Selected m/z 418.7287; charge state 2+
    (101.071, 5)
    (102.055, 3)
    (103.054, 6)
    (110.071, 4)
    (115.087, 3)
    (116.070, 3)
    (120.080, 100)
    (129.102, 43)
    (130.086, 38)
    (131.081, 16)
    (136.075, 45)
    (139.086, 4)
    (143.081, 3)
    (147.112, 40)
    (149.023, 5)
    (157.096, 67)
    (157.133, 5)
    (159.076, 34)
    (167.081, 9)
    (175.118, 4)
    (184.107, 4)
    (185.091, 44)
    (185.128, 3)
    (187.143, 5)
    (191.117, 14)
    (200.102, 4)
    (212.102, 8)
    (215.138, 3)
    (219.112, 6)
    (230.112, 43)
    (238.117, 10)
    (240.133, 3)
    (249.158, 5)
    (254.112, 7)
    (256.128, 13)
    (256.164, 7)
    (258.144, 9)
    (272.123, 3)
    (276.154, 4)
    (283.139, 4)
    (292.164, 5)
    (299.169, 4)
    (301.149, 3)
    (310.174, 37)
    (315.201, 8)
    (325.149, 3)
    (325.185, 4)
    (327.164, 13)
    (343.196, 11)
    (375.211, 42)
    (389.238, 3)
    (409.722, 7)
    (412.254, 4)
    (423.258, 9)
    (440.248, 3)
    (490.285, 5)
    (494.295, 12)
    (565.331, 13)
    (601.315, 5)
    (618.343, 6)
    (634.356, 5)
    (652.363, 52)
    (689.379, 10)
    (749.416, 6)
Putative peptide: SPSAALYK
Est. probability: 99%
PTMs: none
Elemental formula: C38H61N9O12
Monoisotopic mass: 835.4440 Da
Mass error: -1.3 ppm
Explained intensity: 73%
Bonds covered: 7 of 7
Precursor neutral mass: 835.443 Da
Assigned peaks:
    (101.071, 5) none
    (102.055, 3) none
    (103.054, 6) none
    (110.071, 4) none
    (115.087, 3) internal AA-CO
    (116.070, 3) none
    (120.080, 100) none
    (129.102, 43) y1-H2O
    (130.086, 38) y1-NH3
    (131.081, 16) internal SA-CO
    (136.075, 45) Y immonium
    (139.086, 4) none
    (143.081, 3) internal AA
    (147.112, 40) y1
    (149.023, 5) none
    (157.096, 67) a2
    (157.133, 5) internal AL-CO
    (159.076, 34) internal SA
    (167.081, 9) b2-H2O
    (175.118, 4) none
    (184.107, 4) none
    (185.091, 44) b2
    (185.128, 3) internal AL
    (187.143, 5) none
    (191.117, 14) none
    (200.102, 4) none
    (212.102, 8) internal SAA-H2O
    (215.138, 3) none
    (219.112, 6) none
    (230.112, 43) internal SAA
    (238.117, 10) internal PSA-H2O
    (240.133, 3) none
    (249.158, 5) none
    (254.112, 7) b3-H2O
    (256.128, 13) internal PSA
    (256.164, 7) internal AAL
    (258.144, 9) none
    (272.123, 3) b3
    (276.154, 4) none
    (283.139, 4) none
    (292.164, 5) y2-H2O
    (299.169, 4) none
    (301.149, 3) none
    (310.174, 37) y2
    (315.201, 8) none
    (325.149, 3) b4-H2O
    (325.185, 4) none
    (327.164, 13) internal PSAA
    (343.196, 11) internal SAAL
    (375.211, 42) y7²⁺
    (389.238, 3) none
    (409.722, 7) precursor-H2O²⁺
    (412.254, 4) none
    (423.258, 9) y3
    (440.248, 3) internal PSAAL
    (490.285, 5) none
    (494.295, 12) y4
    (565.331, 13) y5
    (601.315, 5) none
    (618.343, 6) none
    (634.356, 5) y6-H2O
    (652.363, 52) y6
    (689.379, 10) none
    (749.416, 6) y7

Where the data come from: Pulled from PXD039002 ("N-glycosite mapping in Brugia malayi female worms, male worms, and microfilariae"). The sample under study is from Brugia malayi. The sample: material: microfilariae; time: microfilariae; treatment: PNGase F deglycosylation in 18O water; extract: total tryptic peptides (no enrichment). Proteins were digested with trypsin. Acquisition details: instrument Q Exactive, fragmentation HCD.